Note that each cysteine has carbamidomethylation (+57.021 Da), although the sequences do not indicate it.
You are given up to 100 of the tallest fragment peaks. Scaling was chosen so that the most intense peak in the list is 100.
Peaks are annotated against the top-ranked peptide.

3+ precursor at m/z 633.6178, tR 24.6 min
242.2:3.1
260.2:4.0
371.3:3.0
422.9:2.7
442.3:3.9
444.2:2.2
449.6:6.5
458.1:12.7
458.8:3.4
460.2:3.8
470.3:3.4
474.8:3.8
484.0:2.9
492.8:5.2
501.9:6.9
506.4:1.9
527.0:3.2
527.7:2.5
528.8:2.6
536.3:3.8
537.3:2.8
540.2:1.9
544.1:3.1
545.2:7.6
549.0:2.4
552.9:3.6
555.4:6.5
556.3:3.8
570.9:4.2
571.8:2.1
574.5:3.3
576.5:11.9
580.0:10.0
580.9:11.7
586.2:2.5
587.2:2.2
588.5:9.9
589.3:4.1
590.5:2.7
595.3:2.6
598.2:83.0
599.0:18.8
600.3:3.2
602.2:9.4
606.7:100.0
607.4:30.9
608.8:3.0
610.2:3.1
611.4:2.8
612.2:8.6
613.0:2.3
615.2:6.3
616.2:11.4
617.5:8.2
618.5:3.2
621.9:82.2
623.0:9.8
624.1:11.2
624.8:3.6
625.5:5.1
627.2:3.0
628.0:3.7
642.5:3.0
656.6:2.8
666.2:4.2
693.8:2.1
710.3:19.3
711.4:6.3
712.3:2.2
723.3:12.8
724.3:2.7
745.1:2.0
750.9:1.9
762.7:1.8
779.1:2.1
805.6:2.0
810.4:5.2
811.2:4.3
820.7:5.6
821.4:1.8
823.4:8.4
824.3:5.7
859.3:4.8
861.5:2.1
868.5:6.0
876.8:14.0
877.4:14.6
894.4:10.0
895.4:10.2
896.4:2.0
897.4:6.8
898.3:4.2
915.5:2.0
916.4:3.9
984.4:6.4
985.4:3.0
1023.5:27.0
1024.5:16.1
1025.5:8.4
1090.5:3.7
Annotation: [(260.2, "y2"), (458.1, "b9++"), (576.5, "y11-H2O++"), (580.0, "b12-H2O++"), (617.5, "b13++"), (666.2, "y5"), (723.3, "y6"), (724.3, "y6 iso1"), (810.4, "y7"), (876.8, "b17++"), (915.5, "b9")]
Best candidate: VHATSFSNASSSGCMDIK (99%)
Chemical formula: C77H123N23O29S2; Monoisotopic mass: 1897.8298 Da; Mass error: +0.9 ppm; Explained intensity: 11%; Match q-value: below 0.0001; Source protein: ATP:glycerol 3-phosphotransferase (glpK, A0AAC9QXP2); Protein's organism: Eubacterium limosum; Measured neutral mass: 1897.832 Da; Order not shown by the fragments: V1-A9, C14-D16

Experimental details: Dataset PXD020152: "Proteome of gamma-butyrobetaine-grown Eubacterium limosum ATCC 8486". Material from Eubacterium limosum was analysed. Sample conditions: strain: ATCC 8486; genome: CP019962.1; material: cells; treatment: gamma-butyrobetaine as growth substrate; dose: 50 mM; medium: defined anaerobic low salt medium. Enzyme: trypsin. Run on Orbitrap Fusion. Fragments were measured at unit resolution, so match them within 0.5 m/z.